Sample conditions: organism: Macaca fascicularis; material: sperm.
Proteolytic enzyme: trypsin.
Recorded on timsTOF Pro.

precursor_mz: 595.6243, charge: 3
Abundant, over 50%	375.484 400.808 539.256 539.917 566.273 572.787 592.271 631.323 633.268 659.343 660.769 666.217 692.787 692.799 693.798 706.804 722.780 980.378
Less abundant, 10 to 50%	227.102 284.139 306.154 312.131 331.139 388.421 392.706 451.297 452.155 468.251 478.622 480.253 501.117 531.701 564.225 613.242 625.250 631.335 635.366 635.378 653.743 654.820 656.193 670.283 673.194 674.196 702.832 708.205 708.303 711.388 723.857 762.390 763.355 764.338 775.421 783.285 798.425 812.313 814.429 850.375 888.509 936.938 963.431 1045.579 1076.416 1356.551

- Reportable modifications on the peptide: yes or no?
  Yes. Modification list: carbamidomethylation on C3.

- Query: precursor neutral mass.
  It comes to 1783.851 Da, via (m/z − 1.00728) × 3.

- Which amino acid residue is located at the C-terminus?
  Lysine (K)

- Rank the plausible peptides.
  1. AVC(cam)HGPLDHYDFLIK (0.99)

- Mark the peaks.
  635.378 → y5
798.425 → y6
468.251 → y7^2
659.343 → y11^2
331.139 → b3
850.375 → b8
633.268 → b11^2
706.804 → b12^2
763.355 → b13^2

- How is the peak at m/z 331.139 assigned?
  The peak at m/z 331.139 is b3: the first 3 residues (AVC), charge 1+.

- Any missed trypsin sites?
  No missed cleavages.

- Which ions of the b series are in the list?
  b3, b8, b11, b12 and b13.